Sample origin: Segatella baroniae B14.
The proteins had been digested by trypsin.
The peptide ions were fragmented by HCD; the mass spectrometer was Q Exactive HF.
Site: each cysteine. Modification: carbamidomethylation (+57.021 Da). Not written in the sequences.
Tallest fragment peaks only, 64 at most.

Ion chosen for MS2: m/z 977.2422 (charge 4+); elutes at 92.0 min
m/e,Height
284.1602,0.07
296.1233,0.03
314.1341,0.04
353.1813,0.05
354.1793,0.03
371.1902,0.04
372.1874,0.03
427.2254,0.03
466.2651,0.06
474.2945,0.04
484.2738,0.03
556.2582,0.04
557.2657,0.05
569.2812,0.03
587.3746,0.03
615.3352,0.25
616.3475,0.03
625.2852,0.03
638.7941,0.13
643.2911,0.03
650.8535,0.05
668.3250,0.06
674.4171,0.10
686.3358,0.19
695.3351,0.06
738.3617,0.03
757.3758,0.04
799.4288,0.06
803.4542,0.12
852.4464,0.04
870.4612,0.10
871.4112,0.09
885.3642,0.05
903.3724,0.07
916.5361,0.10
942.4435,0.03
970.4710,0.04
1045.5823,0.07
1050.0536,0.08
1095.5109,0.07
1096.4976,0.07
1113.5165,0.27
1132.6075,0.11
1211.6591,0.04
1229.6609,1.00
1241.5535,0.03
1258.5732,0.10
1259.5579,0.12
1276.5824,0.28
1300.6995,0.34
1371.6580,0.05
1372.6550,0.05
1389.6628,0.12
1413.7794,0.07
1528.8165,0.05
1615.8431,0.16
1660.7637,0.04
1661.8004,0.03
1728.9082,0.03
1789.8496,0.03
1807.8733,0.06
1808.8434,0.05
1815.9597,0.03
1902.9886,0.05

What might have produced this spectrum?
GGGSLSQDNSPLYIVDGFPVSSISDIAPSEIESIDVLK (prob. 99%)

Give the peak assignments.
474.29  y4
587.37  y5
674.42  y6
803.45  y7
916.54  y8
1045.58  y9
1132.61  y10
1229.66  y11
615.34  y11^2+
1300.70  y12
650.85  y12^2+
1413.78  y13
1528.82  y14
1615.84  y15
1728.91  y16
1815.96  y17
1902.99  y18
1050.05  y20^2+
372.19  b5
903.37  b10
1113.52  b12
1276.58  b13
1389.66  b14
1660.76  b17
1211.66  y11-H2O
799.43  y15-H2O^2+
354.18  b5-H2O
885.36  b10-H2O
1095.51  b12-H2O
1096.50  b12-NH3
1258.57  b13-H2O
1259.56  b13-NH3
1371.66  b14-H2O
1789.85  b18-H2O
284.16  internal PVS
296.12  internal PSE-H2O
314.13  internal PSE
371.19  internal PVSS
484.27  internal PVSSI
556.26  internal PSEIE
643.29  internal PSEIES
1372.66  b14-H2O iso1

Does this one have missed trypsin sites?
It has none.

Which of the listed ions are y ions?
y4, y5, y6, y7, y8, y9, y10, y11, y12, y13, y14, y15, y16, y17, y18 and y20.